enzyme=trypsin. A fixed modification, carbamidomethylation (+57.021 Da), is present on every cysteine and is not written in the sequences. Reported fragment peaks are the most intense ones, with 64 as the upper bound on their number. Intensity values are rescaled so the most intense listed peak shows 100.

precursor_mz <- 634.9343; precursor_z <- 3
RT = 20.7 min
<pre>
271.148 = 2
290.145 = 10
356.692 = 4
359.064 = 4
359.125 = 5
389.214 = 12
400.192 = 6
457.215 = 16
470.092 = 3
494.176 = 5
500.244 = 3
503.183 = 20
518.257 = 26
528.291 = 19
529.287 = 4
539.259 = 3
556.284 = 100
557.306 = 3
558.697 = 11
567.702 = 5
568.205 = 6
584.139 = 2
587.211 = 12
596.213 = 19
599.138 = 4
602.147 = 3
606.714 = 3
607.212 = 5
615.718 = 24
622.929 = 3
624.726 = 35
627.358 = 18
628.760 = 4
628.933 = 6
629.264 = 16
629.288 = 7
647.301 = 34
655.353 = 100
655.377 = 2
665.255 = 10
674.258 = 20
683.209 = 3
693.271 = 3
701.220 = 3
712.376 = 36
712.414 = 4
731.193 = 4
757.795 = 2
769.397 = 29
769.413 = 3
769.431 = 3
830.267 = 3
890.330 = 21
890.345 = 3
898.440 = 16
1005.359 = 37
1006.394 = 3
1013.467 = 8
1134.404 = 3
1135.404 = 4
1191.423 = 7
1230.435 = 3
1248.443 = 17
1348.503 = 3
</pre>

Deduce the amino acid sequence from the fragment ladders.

Precursor neutral mass is 1901.781 Da (m/z 634.9343, charge state 3+).

y series read C-terminus first; origin at water plus a proton (19.018):
y2 290.145: +271.127 = a mass that would fit D + R
y3 389.214: +99.069 = V
y4 518.257: +129.043 = E
y5 647.301: +129.044 = E
y6 890.330: +243.029 = Y(+79.97)
y7 1005.359: +115.029 = D
y8 1134.404: +129.045 = E
y9 1191.423: +57.019 = G
y10 1248.443: +57.020 = G
From: last y ion; to: whole peptide (MH+); difference: 654.35 = an unassigned stretch

In the b series, reading runs from the N-terminus and begins at a proton (1.007):
b2 271.148: +270.141 = a mass that would fit N + R
b3 400.192: +129.044 = E
b4 457.215: +57.023 = G
b5 556.284: +99.069 = V
b6 655.353: +99.069 = V
b7 712.376: +57.023 = G
b8 769.397: +57.021 = G
b9 898.440: +129.043 = E
b10 1013.467: +115.027 = D

So far the sequence reads [270.141 Da]EGVVGGEDY(+79.97)EEV[271.127 Da], with masses in place of the unread parts.

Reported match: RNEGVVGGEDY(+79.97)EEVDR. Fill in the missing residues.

Gap 270.141 -> RN (270.144)
Gap 271.127 -> DR (271.128)
Total: 1901.779 Da calculated, 1901.781 Da from the precursor.

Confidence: 99%
Assigned peaks: b2 at 271.148, y2 at 290.145, b7^2 at 356.692, int DY(+79.97) at 359.064, y3 at 389.214, b3 at 400.192, b4 at 457.215, y7-H2O^2 at 494.176, y4-H2O at 500.244, y7^2 at 503.183, y4 at 518.257, a5 at 528.291, b5-NH3 at 539.259, b5 at 556.284, y8-H2O^2 at 558.697, y8^2 at 567.702, y8^2 13C at 568.205, y9-H2O^2 at 587.211, y9^2 at 596.213, y10-H2O^2 at 615.718, y10^2 at 624.726, a6 at 627.358, b11^2 at 628.760, prec-H2O^3 at 628.933, prec-NH3^3 at 629.264, y5-H2O at 629.288, y5 at 647.301, b6 at 655.353, y11-H2O^2 at 665.255, y11^2 at 674.258, b12^2 at 693.271, b7 at 712.376, b13^2 at 757.795, b8 at 769.397, y6 at 890.330, b9 at 898.440, y7 at 1005.359, b10 at 1013.467, y8 at 1134.404, y8 13C at 1135.404, y9 at 1191.423, y10-H2O at 1230.435, y10 at 1248.443